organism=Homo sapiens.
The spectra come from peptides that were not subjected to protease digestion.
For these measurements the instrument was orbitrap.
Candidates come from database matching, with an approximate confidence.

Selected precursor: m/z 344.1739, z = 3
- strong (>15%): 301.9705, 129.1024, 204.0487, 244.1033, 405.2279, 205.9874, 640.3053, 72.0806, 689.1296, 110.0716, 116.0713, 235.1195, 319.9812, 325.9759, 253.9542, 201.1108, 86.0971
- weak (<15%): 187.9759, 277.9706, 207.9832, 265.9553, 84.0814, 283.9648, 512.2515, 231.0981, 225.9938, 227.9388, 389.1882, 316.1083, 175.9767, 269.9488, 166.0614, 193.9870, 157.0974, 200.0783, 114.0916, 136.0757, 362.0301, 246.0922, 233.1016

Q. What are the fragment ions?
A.
- a2, 129.1024
- y5, 640.3053
- Imm-V, 72.0806
- Imm-H, 110.0716
- y4, 512.2515
- y6++, 389.1882
- b2, 157.0974
- Imm-Y, 136.0757

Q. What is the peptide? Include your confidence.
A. GVPHQYSSR, very strong